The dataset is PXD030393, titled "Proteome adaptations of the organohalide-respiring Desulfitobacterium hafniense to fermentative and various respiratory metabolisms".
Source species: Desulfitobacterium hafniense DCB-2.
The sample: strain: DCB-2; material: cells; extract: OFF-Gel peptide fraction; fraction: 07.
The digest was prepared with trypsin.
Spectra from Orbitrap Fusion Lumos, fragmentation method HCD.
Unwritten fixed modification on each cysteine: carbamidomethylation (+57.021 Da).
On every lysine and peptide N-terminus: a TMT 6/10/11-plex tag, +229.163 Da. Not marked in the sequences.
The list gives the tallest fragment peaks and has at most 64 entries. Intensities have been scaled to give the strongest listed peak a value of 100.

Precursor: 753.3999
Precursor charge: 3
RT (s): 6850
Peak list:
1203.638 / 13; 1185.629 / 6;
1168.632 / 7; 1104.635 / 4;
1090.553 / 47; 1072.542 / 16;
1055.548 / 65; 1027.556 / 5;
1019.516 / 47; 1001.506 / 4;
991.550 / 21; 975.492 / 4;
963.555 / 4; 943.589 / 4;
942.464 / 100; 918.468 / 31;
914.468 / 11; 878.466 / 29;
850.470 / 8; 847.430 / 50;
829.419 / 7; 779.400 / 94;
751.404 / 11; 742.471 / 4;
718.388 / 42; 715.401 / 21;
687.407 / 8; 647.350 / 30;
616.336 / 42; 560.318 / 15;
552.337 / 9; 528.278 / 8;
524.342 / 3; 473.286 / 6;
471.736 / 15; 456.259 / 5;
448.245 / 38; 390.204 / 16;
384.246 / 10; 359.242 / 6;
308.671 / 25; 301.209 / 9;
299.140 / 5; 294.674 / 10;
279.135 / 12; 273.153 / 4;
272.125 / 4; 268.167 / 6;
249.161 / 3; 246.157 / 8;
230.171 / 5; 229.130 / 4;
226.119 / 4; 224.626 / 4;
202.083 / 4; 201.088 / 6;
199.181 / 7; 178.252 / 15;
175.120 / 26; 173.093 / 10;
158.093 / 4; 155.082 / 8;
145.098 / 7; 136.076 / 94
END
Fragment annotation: 175.120 = y1 +R; 246.157 = y2 +A; 359.242 = y3 +L; 473.286 = y4 +N; 560.318 = y5 +S; 647.350 = y6 +S; 718.388 = y7 +A; 847.430 = y8 +E; 918.468 = y9 +A; 1019.516 = y10 +T; 1090.553 = y11 +A; 1203.638 = y12 +I; 301.209 = b1 +A; 448.245 = b2 +M[Oxidation]; 616.336 = b4 +PA; 779.400 = b5 +Y; 942.464 = b6 +Y; 1055.548 = b7 +L; 1168.632 = b8 +I; 158.093 = y1-NH3; 229.130 = y2-NH3; 456.259 = y4-NH3; 829.419 = y8-H2O; 1001.506 = y10-H2O; 1072.542 = y11-H2O; 1185.629 = y12-H2O; 384.246 = b2-CH4SO; 552.337 = b4-CH4SO; 715.401 = b5-CH4SO; 878.466 = b6-CH4SO; 991.550 = b7-CH4SO; 1104.635 = b8-CH4SO; 751.404 = a5; 914.468 = a6; 1027.556 = a7; 145.098 = int(AT-CO); 155.082 = int(AT-H2O); 173.093 = int(AT); 201.088 = int(AE); 202.083 = int(SN); 272.125 = int(AEA); 136.076 = immonium Y; 230.171 = cleaved tag
Assignment: AM[Oxidation]PAYYLIATAEASSNLAR - confident
Chemical formula: C97[13C]4H161N24[15N]O31S
Error: +7.2 ppm
Matched intensity: 85%
Cleavages seen: 17 of 18
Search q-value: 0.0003
Protein: Glutamyl-tRNA(Gln) amidotransferase subunit A (gatA, B8FP46)
Protein's organism: Desulfitobacterium hafniense